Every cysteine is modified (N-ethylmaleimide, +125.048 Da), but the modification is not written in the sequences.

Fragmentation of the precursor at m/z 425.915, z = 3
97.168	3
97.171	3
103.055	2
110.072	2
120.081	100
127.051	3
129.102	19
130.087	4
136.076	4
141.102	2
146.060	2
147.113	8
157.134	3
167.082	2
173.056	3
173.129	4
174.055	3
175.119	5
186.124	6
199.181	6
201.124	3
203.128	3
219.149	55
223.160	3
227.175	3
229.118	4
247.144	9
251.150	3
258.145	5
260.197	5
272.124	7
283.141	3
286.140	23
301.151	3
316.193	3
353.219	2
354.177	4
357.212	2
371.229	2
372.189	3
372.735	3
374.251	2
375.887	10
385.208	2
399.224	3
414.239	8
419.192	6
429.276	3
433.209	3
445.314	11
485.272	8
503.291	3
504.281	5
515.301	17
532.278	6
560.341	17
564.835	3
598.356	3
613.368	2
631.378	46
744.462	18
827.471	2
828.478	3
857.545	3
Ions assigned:
147.113: y1 +K
260.197: y2 +I
445.314: y4 +GK
223.160: y4++
560.341: y5 +D
631.378: y6 +A
316.193: y6++
744.462: y7 +L
372.735: y7++
857.545: y8 +L
429.276: y8++
515.301: y10++ +GD
564.835: y11++ +V
247.144: b2 +FV
419.192: b4 +GD
532.278: b5 +L
129.102: y1-H2O
130.087: y1-NH3
613.368: y6-H2O
219.149: a2
504.281: a5
173.056: GD internal
186.124: GK internal
199.181: LL-CO internal
201.124: DL-CO internal
227.175: LL internal
229.118: DL internal
272.124: VGD internal
286.140: GDL internal
301.151: DGK internal
372.189: ADGK internal
385.208: VGDL internal
399.224: GDLL internal
120.081: imm(F)
Likeliest peptide: FVGDLLADGKIK
Chance of being right: 99%
Bonds covered: 9 of 11
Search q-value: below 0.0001
Precursor neutral mass: 1274.723 Da
Order not shown by the fragments: G3-D4, G9-K10

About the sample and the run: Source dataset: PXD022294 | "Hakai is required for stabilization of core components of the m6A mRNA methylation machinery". Organism of origin: Drosophila melanogaster. Conditions of this sample: strain: S2R+; material: cells; genotype: control knockdown (lacZ dsRNA). Digested with trypsin. MS2 spectra: HCD, acquired on Q Exactive Plus.